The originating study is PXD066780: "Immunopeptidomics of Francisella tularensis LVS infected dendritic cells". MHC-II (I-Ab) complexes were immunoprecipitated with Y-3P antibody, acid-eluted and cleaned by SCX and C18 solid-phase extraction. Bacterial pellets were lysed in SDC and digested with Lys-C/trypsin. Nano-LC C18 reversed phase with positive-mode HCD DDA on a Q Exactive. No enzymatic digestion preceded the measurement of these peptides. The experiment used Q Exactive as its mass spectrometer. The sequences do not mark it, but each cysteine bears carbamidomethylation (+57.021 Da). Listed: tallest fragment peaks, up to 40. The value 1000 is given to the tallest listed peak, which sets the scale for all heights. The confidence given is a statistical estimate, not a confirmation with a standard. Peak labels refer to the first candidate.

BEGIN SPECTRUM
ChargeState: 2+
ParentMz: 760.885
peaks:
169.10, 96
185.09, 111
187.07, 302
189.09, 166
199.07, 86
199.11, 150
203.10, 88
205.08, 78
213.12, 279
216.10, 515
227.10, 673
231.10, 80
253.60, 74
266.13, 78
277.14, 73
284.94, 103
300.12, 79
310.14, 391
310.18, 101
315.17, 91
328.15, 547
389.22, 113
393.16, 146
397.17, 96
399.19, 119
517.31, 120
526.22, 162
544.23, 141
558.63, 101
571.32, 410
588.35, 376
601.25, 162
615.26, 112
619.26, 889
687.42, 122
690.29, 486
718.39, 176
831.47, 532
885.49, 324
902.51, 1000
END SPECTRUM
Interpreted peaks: internal AP at 169.10 | y2-H2O at 187.07 | internal TS at 189.09 | b2-NH3 at 199.07 | internal PE-CO at 199.11 | internal ET-CO at 203.10 | y2 at 205.08 | b2 at 216.10 | internal PE at 227.10 | internal ET at 231.10 | internal PET-H2O at 310.14 | b3 at 315.17 | internal PET at 328.15 | internal QFI at 389.22 | y4 at 393.16 | internal APET at 399.19 | internal KQFI at 517.31 | internal PETSE at 544.23 | b5 at 571.32 | y6-H2O at 601.25 | y6 at 619.26 | y7 at 690.29 | b6 at 718.39 | b7 at 831.47 | b8-NH3 at 885.49 | b8 at 902.51
Proposed peptide: TNVKQFIAPETSEG
P(correct): 0.99
Other candidates: nothing close
Formula: C66H105N17O24; Calculated monoisotopic mass: 1519.7518 Da; Order not fixed by the main ion series: T1-N2, K4-Q5, P9-E10, T11-S12, E13-G14